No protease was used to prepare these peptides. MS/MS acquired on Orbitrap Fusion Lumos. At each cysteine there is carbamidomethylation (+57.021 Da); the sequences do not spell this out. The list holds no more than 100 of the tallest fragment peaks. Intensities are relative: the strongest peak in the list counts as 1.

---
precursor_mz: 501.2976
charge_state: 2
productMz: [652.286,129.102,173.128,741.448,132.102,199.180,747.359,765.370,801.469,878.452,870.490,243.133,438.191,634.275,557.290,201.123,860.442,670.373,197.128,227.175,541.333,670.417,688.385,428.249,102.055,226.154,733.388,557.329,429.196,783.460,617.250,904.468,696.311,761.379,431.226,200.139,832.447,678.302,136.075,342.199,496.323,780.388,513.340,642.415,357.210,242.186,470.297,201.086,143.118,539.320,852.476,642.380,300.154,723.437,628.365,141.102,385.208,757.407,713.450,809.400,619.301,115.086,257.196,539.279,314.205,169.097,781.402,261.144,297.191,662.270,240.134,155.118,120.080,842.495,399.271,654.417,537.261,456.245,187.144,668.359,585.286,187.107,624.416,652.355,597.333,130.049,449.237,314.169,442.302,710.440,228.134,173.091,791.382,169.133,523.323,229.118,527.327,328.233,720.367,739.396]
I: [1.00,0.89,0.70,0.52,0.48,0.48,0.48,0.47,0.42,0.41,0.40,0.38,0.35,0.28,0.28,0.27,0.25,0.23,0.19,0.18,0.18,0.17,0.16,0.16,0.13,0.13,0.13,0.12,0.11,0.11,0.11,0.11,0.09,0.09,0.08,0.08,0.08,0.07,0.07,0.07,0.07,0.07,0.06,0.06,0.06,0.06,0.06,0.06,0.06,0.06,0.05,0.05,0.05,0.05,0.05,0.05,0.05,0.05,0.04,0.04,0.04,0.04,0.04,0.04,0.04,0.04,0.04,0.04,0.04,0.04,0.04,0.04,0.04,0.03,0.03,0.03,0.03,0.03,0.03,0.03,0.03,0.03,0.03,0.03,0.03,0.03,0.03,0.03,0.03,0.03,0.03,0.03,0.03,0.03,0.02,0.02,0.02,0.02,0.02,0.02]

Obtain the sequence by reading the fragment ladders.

With a charge of 2+, the precursor at m/z 501.2976 amounts to 1000.581 Da as a neutral molecule.

The y series is read from the C-terminus and starts from water plus a proton (19.018):
y1 132.102: +113.084 = L/I
y2 261.144: +129.042 = E
y ion 688.385: +427.241 = a gap that this step does not resolve
y ion 801.469: +113.084 = L/I
End of the y ladder to MH+: 200.12 = a gap that could be L/I + S, or T + V

We read the b series from the N-terminus, starting from a proton (1.007):
b2 201.123: +200.116 = a gap that could be L/I + S, or T + V
b3 314.205: +113.082 = L/I
b4 442.302: +128.097 = K
b5 557.329: +115.027 = D
b6 670.417: +113.088 = L/I
b7 741.448: +71.031 = A
b8 870.490: +129.042 = E
Remainder from the last b ion to MH+ minus water: 113.09 = L/I

That gives (200.116 Da)LKDLAEL; these steps do not settle the rest. Read L as L or I.

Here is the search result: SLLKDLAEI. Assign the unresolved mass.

SL weighs 200.116, for the gap of 200.116.
Peptide mass: 1000.580 Da (calculated).

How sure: 99%
Fragment annotation: 102.055 (immonium E); 132.102 (y1); 173.128 (a2); 201.123 (b2); 243.133 (y2-H2O); 261.144 (y2); 300.154 (internal DLA); 314.169 (y3-H2O); 314.205 (b3); 357.210 (internal LKD); 428.249 (internal KDLA); 429.196 (internal DLAE); 442.302 (b4); 470.297 (internal LLKD); 539.320 (b5-H2O); 557.329 (b5); 642.415 (a6); 670.373 (y6-H2O); 670.417 (b6); 688.385 (y6); 713.450 (a7); 723.437 (b7-H2O); 741.448 (b7); 783.460 (y7-H2O); 801.469 (y7); 842.495 (a8); 852.476 (b8-H2O); 870.490 (b8)